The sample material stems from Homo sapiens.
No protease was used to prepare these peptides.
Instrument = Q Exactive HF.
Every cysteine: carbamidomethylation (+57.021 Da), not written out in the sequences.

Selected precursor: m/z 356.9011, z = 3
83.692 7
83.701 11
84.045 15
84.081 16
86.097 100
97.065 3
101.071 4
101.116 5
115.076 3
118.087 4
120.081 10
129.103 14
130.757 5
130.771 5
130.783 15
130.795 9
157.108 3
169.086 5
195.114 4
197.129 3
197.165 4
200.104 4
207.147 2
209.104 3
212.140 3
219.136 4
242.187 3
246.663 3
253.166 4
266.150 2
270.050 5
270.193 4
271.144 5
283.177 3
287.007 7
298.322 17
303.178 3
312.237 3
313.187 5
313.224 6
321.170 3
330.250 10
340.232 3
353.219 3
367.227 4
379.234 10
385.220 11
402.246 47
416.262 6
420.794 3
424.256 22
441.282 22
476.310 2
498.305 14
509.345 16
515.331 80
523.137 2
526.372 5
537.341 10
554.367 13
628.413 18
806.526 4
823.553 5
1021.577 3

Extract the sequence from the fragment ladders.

The precursor, m/z 356.9011 with charge state 3+, has neutral mass 1067.681 Da.

y series, reading in from the C-terminus, initial value water plus a proton (19.018):
y1 118.087: +99.069 = V
y3 402.246: +284.159 = possibly Q + R
y4 515.331: +113.085 = L/I
y5 628.413: +113.082 = L/I
From the final y ion to the full peptide (MH+): 440.28 = unidentified residues

The b series goes from the N-terminus, and its starting value is a proton (1.007):
b2 242.187: +241.180 = possibly K + L/I
b3 313.224: +71.037 = A
b4 441.282: +128.058 = Q
b5 554.367: +113.085 = L/I
b7 823.553: +269.186 = possibly L/I + R
Subtract the last b ion from the whole peptide (MH+, less water): 227.13 = possibly A + R, or L/I + N, or Q + V

From b 823.553, y 402.246 and the neutral mass: 156.10 = R
From b 823.553, y 118.087 and the neutral mass: 128.06 = Q

Result: [241.180]AQLLRQV, incomplete where a mass is shown. L is written for L/I.

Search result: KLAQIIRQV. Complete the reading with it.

241.180: KL, 241.179 by calculation
The whole peptide comes to 1067.682 Da, against 1067.681 measured.

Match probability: 99%
Assigned peaks:
imm Q-NH3: 84.045
imm K-NH3: 84.081
imm L/I: 86.097
imm Q: 101.071
y1: 118.087
int. AQ: 200.104
b4-H2O++: 212.140
b2: 242.187
int. IR: 270.193
int. LAQ: 313.187
b3: 313.224
y3-NH3: 385.220
y3: 402.246
b4-NH3: 424.256
b4: 441.282
b8++: 476.310
y4-NH3: 498.305
y4: 515.331
a5: 526.372
b5-NH3: 537.341
b5: 554.367
y5: 628.413
b7-NH3: 806.526
b7: 823.553